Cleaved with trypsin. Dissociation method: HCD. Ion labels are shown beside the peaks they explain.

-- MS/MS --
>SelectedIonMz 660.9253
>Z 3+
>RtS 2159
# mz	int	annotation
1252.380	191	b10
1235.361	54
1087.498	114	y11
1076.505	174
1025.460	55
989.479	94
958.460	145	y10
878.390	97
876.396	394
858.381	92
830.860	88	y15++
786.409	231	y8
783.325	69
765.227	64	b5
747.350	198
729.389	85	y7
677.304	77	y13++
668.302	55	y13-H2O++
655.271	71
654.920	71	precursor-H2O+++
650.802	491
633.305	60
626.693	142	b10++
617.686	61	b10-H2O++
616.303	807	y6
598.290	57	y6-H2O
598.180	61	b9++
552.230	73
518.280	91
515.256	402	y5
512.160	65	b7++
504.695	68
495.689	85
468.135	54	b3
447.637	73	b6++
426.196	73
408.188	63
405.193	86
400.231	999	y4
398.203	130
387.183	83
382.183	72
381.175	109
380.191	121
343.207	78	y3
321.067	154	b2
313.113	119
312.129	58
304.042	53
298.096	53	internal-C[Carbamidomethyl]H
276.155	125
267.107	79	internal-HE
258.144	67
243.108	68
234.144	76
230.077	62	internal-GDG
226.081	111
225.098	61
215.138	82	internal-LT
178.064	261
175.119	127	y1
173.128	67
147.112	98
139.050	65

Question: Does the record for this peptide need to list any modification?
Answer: Yes, modified as follows: carbamidomethylation on C1, carbamidomethylation on C2 and carbamidomethylation on C4.

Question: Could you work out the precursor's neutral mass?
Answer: A neutral mass of 1979.754 Da follows from (m/z − 1.00728) × 3.

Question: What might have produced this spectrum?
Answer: C[Carbamidomethyl]C[Carbamidomethyl]FC[Carbamidomethyl]HEEGDGLTDGPAR (prob. 0.99)
Likely also present: QNSIENDIEEK (2+), giving y1 147.11, b2 243.11, y2 276.16, y4 518.28, y5 633.31, y6 747.35, y7 876.40, y8 989.48, y9 1076.51